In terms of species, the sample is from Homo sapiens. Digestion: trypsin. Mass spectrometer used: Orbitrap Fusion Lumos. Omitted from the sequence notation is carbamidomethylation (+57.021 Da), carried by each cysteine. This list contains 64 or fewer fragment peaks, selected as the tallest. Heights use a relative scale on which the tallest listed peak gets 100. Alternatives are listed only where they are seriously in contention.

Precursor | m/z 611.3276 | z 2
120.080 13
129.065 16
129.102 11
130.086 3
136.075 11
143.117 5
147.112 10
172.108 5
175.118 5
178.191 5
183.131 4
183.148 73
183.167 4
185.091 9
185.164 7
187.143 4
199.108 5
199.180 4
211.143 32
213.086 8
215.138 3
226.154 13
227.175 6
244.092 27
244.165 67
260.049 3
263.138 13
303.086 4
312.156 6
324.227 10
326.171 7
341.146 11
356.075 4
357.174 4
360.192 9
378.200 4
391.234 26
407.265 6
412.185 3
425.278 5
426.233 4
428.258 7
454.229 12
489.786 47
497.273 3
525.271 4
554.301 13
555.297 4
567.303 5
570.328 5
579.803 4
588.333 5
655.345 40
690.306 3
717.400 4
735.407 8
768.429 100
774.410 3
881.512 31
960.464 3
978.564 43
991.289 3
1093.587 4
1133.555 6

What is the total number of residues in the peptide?
Its length is 11 residues.

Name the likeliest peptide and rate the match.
{"AGDPILTYFPK": "99%"}

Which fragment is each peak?
F immonium 120.080; b2 129.065; y1-H2O 129.102; y1-NH3 130.086; Y immonium 136.075; y1 147.112; int(PI-CO) 183.148; int(DP-CO) 185.091; int(LT-CO) 187.143; int(IL-CO) 199.180; int(PI) 211.143; int(DP) 213.086; int(LT) 215.138; y2-H2O 226.154; int(IL) 227.175; b3 244.092; y2 244.165; int(PIL) 324.227; int(DPI) 326.171; b4 341.146; int(LTY-H2O) 360.192; int(LTY) 378.200; y3 391.234; int(TYF) 412.185; int(PILT) 425.278; a5 426.233; b5 454.229; y8^2 489.786; int(LTYF) 525.271; y4 554.301; y5 655.345; int(PILTYF) 735.407; y6 768.429; y7 881.512; y8 978.564; y9 1093.587

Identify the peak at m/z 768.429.
It is y6 at m/z 768.429: the last 6 residues (LTYFPK), charge 1+.

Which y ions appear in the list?
y1, y2, y3, y4, y5, y6, y7, y8 and y9.